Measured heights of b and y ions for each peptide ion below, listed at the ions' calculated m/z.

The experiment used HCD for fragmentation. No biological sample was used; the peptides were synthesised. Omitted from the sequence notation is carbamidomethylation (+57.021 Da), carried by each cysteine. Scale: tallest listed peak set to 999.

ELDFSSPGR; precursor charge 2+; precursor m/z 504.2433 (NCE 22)
232.140;20 y2
243.134;200 b2
325.666;90 y6 2+
329.193;500 y3
358.161;100 b3
383.180;60 y7 2+
416.225;500 y4
439.722;20 y8 2+
503.257;999 y5
505.229;40 b4
592.261;20 b5
650.326;260 y6
765.353;490 y7

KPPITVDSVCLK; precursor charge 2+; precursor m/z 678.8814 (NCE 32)
147.113;80 y1
226.155;120 b2
260.197;50 y2
420.228;90 y3
436.292;20 b4
519.296;20 y4
566.308;100 y10 2+
605.829;20 b11 2+
606.328;110 y5
614.834;999 y11 2+
721.355;60 y6
751.435;20 b7
820.423;50 y7
838.467;10 b8
921.471;140 y8
937.535;30 b9
1034.555;50 y9
1097.566;30 b10
1131.608;350 y10
1210.650;20 b11
1228.661;60 y11

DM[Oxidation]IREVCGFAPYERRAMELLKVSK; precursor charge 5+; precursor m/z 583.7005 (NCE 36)
147.113;559 y1
231.158;10 y4 2+
234.145;999 y2
263.070;370 b2
266.631;60 b4 2+
331.152;180 b5 2+
333.213;240 y3
380.687;30 b6 2+
444.271;70 y11 3+
461.308;70 y4
532.255;50 b4
573.991;140 y14 3+
597.670;150 y15 3+
646.693;160 y16 3+
661.297;270 b5
665.700;769 y17 3+
665.903;40 y11 2+
719.043;509 y18 3+
743.340;60 b18 3+
752.066;30 y19 3+
760.366;190 b6
795.080;30 y20 3+
860.482;50 y14 2+

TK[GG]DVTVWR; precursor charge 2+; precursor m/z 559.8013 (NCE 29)
175.119;90 y1
281.161;10 y4 2+
344.193;130 b2
361.198;130 y2
459.220;70 b3
460.267;70 y3
509.277;140 y7 2+
558.288;40 b4
561.314;260 y4
659.336;10 b5
660.383;230 y5
758.404;40 b6
775.410;999 y6
1017.548;40 y7

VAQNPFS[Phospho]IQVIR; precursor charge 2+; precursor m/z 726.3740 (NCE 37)
171.113;450 b2
175.119;999 y1
288.203;519 y2
299.171;500 b3
387.271;310 y3
413.214;230 b4
515.330;739 y4
520.270;350 y8 2+
628.414;500 y5
795.412;220 y6
1039.534;509 y8

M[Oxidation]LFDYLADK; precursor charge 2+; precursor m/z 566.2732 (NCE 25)
147.113;41 y1
261.127;370 b2
262.140;82 y2
333.177;123 y3
408.195;137 b3
436.213;27 y7 2+
446.261;82 y4
523.222;41 b4
609.324;137 y5
686.285;27 b5
724.351;329 y6
799.370;27 b6
871.420;999 y7
984.504;110 y8